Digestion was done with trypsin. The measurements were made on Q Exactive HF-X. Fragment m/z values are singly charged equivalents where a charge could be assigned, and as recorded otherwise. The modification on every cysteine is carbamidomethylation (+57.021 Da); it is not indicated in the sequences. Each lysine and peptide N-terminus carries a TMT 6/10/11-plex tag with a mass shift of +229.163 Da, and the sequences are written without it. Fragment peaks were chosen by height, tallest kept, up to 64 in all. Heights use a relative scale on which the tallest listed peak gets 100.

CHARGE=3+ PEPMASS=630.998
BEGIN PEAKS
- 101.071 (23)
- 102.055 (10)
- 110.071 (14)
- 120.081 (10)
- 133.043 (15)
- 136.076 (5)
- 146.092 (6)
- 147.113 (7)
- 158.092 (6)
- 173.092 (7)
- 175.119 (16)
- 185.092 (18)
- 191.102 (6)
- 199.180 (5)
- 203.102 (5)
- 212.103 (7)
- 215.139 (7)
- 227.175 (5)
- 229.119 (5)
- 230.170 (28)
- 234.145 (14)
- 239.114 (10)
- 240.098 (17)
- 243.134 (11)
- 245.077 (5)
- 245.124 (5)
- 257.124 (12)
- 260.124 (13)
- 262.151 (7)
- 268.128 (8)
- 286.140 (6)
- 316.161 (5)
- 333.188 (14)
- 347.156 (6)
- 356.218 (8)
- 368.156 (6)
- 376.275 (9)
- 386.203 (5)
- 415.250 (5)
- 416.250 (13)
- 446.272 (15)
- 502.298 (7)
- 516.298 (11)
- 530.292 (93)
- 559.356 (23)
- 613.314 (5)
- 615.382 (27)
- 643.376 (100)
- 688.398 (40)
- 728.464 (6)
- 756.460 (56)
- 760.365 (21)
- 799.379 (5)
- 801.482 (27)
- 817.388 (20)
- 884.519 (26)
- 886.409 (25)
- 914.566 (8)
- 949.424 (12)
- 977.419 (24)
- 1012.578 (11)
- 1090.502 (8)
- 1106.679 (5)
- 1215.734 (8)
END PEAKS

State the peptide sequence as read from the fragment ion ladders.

The precursor has m/z 630.998 and charge 3+, which gives a neutral mass of 1889.972 Da.

Here is the y series, read from the C-terminus and starting from water plus a proton (19.018):
y1 175.119: +156.101 = R
y2 262.151: +87.032 = S
y3 333.188: +71.037 = A
y4 446.272: +113.084 = L/I
y5 559.356: +113.084 = L/I
y6 688.398: +129.042 = E
y7 801.482: +113.084 = L/I
y8 914.566: +113.084 = L/I
Step from the final y ion to the whole peptide (MH+): 976.41 = unidentified residues

b ladder, read from the N-terminal end, beginning with a proton (1.007):
b? 415.250: +414.243 = a gap that fits A + N, or G + Q, after taking off the terminal +229.16 (order open)
b? 516.298: +101.048 = T
b? 760.365: +244.067 = a gap that fits D + E (order open)
b? 817.388: +57.023 = G
b? 977.419: +160.031 = C(+57.02)
b? 1090.502: +113.083 = L/I

Combined: [414.243]T[244.067]GCLLELLASR. These steps give only the mass of each gap. Read L as L or I.

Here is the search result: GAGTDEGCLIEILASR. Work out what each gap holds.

414.243 Da is [+229.1629]-GAG, whose residues add up to 414.243.
244.067 Da is DE, whose residues add up to 244.070.
Calculated mass 1889.972 Da; observed 1889.972 Da.

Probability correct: 99%
Labelled peaks: y1 = 175.119; y2 = 262.151; y3 = 333.188; y4 = 446.272; y5 = 559.356; y6 = 688.398; y7 = 801.482; y8 = 914.566; b3 = 415.250; b4 = 516.298; b6 = 760.365; b7 = 817.388; b8 = 977.419; b9 = 1090.502; y1-NH3 = 158.092; y2-NH3 = 245.124; y3-NH3 = 316.161; b5-H2O = 613.314; b7-H2O = 799.379; a8 = 949.424; int. LIE = 356.218; immonium E = 102.055; immonium C(cam) = 133.043; whole tag = 230.170